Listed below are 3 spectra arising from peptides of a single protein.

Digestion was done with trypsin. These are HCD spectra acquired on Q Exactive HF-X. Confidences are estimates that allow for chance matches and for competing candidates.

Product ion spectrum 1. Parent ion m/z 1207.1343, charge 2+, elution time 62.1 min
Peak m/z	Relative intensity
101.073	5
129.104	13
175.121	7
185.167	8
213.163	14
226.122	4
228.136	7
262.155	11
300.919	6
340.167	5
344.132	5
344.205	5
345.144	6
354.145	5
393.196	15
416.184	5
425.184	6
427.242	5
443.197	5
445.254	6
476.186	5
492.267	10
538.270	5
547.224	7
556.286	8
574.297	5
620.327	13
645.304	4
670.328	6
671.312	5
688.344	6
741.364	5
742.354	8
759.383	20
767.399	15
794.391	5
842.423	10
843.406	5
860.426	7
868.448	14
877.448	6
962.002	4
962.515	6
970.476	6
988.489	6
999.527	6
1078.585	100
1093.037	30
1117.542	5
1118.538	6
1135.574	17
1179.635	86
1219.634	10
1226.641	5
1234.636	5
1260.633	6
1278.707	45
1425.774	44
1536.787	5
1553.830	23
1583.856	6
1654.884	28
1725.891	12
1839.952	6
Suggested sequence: VIMTENATQFVTPLTFQVMSR (confidence 99%)
Fragment annotation:
101.073: Q immonium
175.121: y(1)
185.167: a(2)
213.163: b(2)
228.136: internal-QV
262.155: y(2)
344.205: b(3)
345.144: internal-TEN
393.196: y(3)
416.184: internal-TENA
427.242: b(4)-H2O
445.254: b(4)
476.186: internal-MTEN
492.267: y(4)
556.286: b(5)-H2O
574.297: b(5)
620.327: y(5)
670.328: b(6)-H2O
671.312: b(6)-NH3
688.344: b(6)
741.364: b(7)-H2O
742.354: b(7)-NH3
759.383: b(7)
767.399: y(6)
842.423: b(8)-H2O
843.406: b(8)-NH3
860.426: b(8)
868.448: y(7)
970.476: b(9)-H2O
988.489: b(9)
1078.585: y(9)
1117.542: b(10)-H2O
1118.538: b(10)-NH3
1179.635: y(10)
1234.636: b(11)
1278.707: y(11)
1425.774: y(12)
1553.830: y(13)
1654.884: y(14)
1839.952: y(16)

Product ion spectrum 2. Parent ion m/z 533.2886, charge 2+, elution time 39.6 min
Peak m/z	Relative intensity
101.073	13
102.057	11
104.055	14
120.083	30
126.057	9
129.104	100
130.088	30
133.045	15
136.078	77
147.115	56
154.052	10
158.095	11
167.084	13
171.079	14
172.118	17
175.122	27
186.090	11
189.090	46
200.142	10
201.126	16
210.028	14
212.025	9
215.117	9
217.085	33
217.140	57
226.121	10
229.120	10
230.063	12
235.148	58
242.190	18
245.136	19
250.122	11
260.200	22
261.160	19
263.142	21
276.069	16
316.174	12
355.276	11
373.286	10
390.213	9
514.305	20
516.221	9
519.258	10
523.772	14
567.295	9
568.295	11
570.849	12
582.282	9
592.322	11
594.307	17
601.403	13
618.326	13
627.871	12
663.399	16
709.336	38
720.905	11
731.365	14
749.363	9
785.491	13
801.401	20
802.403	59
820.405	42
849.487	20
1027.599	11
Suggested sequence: SETM[Oxidation]DIIIK (confidence 99%)
Fragment annotation:
102.057: E immonium
104.055: M immonium
129.104: y(1)-H2O
130.088: y(1)-NH3
147.115: y(1)
189.090: a(2)
217.085: b(2)
242.190: y(2)-H2O
260.200: y(2)
355.276: y(3)-H2O
373.286: y(3)
601.403: y(5)
785.491: y(7)-CH4SO
849.487: y(7)
Likely interfering peptide: MIAMVEGSAR, 2+, precursor 532.77. Ions: y(1) 175.122, b(2) 245.136, b(3) 316.174, y(4) 390.213, y(5) 519.258, y(6) 618.326, y(8) 820.405

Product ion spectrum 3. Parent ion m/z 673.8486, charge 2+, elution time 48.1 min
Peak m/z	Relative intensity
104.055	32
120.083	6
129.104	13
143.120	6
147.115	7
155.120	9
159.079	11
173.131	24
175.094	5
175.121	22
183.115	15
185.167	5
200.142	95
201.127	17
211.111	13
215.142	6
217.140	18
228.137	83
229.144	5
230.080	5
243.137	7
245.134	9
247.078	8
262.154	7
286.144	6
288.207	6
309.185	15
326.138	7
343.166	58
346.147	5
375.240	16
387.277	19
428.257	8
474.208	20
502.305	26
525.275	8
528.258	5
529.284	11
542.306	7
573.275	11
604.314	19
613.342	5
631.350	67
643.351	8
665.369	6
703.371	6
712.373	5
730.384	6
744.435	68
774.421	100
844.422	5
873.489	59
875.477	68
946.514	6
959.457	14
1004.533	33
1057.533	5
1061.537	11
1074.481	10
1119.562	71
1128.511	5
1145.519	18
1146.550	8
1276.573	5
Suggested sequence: NLDMVVANDISR (confidence 99%)
Fragment annotation:
104.055: M immonium
173.131: internal-IS-CO
175.121: y(1)
183.115: internal-IS-H2O
200.142: a(2)
201.127: internal-IS
211.111: b(2)-NH3
228.137: b(2)
229.144: b(2) isotope
230.080: internal-ND
247.078: internal-DM
262.154: y(2)
326.138: b(3)-NH3
343.166: b(3)
346.147: internal-DMV
375.240: y(3)
474.208: b(4)
573.275: b(5)
604.314: y(5)
774.421: y(7)
873.489: y(8)
1004.533: y(9)
1119.562: y(10)

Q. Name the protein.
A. Coenzyme A biosynthesis bifunctional protein CoaBC (coaBC, A0A2X0R907, Brochothrix thermosphacta).

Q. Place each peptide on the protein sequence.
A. VIMTENATQFVTPLTFQVMSR (35-55), SETMDIIIK (263-271), NLDMVVANDISR (342-353).

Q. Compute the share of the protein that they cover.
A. 42/401 residues (10%).